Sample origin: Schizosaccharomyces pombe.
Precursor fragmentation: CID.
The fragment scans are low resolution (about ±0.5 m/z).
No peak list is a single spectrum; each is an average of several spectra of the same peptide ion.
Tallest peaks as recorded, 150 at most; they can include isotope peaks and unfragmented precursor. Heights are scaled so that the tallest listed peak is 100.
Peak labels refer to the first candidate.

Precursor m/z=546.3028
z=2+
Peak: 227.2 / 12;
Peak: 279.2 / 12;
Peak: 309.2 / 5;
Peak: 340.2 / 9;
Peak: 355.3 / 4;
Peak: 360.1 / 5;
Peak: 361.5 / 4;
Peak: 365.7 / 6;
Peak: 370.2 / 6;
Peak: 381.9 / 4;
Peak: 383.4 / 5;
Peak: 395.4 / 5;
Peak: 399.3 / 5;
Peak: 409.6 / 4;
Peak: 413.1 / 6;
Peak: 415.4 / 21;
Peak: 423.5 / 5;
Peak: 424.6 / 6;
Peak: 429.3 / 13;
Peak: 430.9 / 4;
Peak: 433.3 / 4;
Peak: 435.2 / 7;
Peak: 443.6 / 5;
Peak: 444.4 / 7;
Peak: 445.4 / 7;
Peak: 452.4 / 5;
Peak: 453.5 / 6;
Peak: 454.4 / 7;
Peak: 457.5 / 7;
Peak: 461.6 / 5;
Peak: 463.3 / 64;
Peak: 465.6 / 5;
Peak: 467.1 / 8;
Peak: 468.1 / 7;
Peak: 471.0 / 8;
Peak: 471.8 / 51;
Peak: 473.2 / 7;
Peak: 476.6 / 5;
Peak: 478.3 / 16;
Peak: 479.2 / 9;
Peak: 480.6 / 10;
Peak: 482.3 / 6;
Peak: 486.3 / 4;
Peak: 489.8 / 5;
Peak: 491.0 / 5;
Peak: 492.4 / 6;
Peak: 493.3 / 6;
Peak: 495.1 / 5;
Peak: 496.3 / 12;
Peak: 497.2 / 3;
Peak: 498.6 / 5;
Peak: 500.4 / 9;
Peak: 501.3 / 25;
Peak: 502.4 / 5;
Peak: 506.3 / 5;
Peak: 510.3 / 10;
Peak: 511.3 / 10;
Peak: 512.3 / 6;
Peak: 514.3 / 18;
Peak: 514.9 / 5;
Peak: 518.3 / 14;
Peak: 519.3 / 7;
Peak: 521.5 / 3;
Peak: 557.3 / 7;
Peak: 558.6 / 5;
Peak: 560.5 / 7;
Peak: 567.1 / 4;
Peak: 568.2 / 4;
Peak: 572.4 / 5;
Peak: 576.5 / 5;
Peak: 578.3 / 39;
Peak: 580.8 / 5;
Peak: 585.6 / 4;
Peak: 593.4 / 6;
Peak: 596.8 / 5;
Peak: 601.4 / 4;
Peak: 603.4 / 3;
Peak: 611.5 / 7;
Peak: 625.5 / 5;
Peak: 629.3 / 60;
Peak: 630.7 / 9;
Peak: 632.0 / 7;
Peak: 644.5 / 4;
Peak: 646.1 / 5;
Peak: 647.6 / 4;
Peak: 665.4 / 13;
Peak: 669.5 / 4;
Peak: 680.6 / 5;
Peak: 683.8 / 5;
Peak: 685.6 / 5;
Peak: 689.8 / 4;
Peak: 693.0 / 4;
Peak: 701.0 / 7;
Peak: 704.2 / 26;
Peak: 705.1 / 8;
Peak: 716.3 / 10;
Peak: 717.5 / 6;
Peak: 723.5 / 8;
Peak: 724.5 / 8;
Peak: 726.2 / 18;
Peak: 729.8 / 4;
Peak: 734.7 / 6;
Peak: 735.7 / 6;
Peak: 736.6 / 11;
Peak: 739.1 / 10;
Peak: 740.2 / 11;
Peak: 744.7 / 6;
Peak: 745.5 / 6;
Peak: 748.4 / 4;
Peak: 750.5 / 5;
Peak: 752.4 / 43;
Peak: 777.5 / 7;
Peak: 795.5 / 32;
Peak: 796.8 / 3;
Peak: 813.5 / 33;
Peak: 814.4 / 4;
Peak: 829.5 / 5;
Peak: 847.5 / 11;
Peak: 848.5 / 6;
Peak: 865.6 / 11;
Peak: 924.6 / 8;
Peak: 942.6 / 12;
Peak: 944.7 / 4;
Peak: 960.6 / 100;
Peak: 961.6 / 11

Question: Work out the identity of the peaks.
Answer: 279.2 [y2 +FL], 463.3 [y4 +PS], 578.3 [y5 +D], 665.4 [y6 +S], 752.4 [y7 +S], 865.6 [y8 +I], 227.2 [b2 +IL], 340.2 [b3 +I], 514.3 [b5 +SS], 629.3 [b6 +D], 813.5 [b8 +PS], 960.6 [b9 +F], 847.5 [y8-18], 496.3 [b5-18], 795.5 [b8-18], 942.6 [b9-18], 399.3 [a4], 497.2 [b5-18+i], 814.4 [b8+i], 848.5 [y8-18+i], 961.6 [b9+i]

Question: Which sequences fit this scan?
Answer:
- ILISSDPSFL: 99%

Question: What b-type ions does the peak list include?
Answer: b2, b3, b5, b6, b8 and b9.

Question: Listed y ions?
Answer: y2, y4, y5, y6, y7 and y8.

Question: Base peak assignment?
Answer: m/z 960.6 = b9; the first 9 residues (ILISSDPSF), charge 1+.